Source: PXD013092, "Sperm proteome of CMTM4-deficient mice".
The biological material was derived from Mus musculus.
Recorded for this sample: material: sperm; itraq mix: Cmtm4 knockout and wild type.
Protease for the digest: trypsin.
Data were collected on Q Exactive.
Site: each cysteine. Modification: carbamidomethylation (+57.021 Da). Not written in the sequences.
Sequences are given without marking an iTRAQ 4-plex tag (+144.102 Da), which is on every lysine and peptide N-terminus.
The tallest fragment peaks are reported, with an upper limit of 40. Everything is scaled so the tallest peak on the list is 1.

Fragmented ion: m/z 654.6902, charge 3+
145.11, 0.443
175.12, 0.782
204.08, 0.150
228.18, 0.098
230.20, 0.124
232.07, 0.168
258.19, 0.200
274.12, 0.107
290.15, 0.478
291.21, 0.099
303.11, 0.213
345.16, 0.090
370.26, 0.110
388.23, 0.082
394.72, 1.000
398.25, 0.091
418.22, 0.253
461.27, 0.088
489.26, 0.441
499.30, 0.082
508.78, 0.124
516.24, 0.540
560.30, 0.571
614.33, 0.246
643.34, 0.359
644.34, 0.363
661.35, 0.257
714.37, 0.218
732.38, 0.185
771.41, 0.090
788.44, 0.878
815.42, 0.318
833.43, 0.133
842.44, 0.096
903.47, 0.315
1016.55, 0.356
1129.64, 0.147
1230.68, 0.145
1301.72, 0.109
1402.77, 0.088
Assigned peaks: 175.12: y1 +R; 290.15: y2 +D; 516.24: y4 +PE; 788.44: y5 +K; 394.72: y5^2; 903.47: y6 +D; 1016.55: y7 +L; 508.78: y7^2; 1129.64: y8 +I; 1230.68: y9 +T; 1301.72: y10 +A; 1402.77: y11 +T; 258.19: b1 +L; 418.22: b2 +C; 489.26: b3 +A; 560.30: b4 +A; 661.35: b5 +T; 732.38: b6 +A; 833.43: b7 +T; 771.41: y5-NH3; 643.34: b5-H2O; 714.37: b6-H2O; 815.42: b7-H2O; 230.20: a1; 461.27: a3; 204.08: CA-CO internal; 232.07: CA internal; 303.11: CAA internal; 370.26: KP internal; 388.23: DK internal; 499.30: KPE internal; 614.33: DKPE internal; 145.11: cleaved tag
Sequence: LCAATATILDKPEDR
ID confidence: near certain
Theoretical neutral mass: 1961.0495 Da | Precursor mass error: -0.4 ppm | Share of listed intensity explained: 91% | Backbone bonds with an ion: 13 of 14 | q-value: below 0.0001 | Protein: D-dopachrome decarboxylase (Ddt, O35215) | Location: 23-37 | Organism: Mus musculus | Neutral mass: 1961.049 Da | Residues the ladder does not order: P12-E13